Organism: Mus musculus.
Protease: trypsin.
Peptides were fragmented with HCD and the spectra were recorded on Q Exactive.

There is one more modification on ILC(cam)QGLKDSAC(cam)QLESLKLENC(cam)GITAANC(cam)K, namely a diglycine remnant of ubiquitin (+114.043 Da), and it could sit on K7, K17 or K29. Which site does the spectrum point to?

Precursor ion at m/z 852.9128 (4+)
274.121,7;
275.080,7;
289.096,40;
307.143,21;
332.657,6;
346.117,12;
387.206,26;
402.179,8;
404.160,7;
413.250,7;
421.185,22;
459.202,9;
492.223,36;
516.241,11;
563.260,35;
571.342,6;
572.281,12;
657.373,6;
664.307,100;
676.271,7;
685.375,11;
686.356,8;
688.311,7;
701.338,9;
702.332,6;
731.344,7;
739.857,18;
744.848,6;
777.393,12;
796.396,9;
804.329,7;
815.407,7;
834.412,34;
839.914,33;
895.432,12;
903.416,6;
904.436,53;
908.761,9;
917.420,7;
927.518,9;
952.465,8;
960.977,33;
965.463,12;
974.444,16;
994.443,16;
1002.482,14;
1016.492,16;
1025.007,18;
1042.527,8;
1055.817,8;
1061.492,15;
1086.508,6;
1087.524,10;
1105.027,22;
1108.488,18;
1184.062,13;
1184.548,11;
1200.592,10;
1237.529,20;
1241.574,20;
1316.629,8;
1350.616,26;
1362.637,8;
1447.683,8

Localized to K7: ILC(cam)QGLK(gg)DSAC(cam)QLESLKLENC(cam)GITAANC(cam)K. Supporting ion data: y15++ at 839.914, y16++ at 904.436 and y17++ at 960.977. Fit: K7, not K17. y4+ at 492.223, y6+ at 664.307 and y16++ at 904.436 will fit K7 but will not fit K29.

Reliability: secure
Interpreted peaks: 274.121 (internal-LC(cam)); 275.080 (internal-NC(cam)); 289.096 (internal-C(cam)Q); 307.143 (y2+); 332.657 (y6++); 346.117 (internal-C(cam)QG); 387.206 (b3+); 402.179 (internal-LC(cam)Q); 404.160 (y3-NH3+); 413.250 (internal-GLK(gg)); 421.185 (y3+); 459.202 (internal-LC(cam)QG); 492.223 (y4+); 516.241 (internal-K(gg)DSA); 563.260 (y5+); 572.281 (b5+); 657.373 (a6+); 664.307 (y6+); 685.375 (b6+); 731.344 (y13-NH3++); 739.857 (y13++); 744.848 (b12++); 777.393 (y7+); 796.396 (y14++); 834.412 (y8+); 839.914 (y15++); 895.432 (y16-H2O++); 904.436 (y16++); 908.761 (y23+++); 952.465 (y17-NH3++); 960.977 (y17++); 965.463 (y25+++); 994.443 (y9+); 1016.492 (y18-NH3++); 1025.007 (y18++); 1042.527 (b8+); 1061.492 (y27+++); 1105.027 (y19++); 1108.488 (y10+); 1184.062 (y21++); 1200.592 (b10+); 1237.529 (y11+); 1241.574 (y22++); 1316.629 (b22++); 1350.616 (y12+); 1362.637 (y23++); 1447.683 (y25++)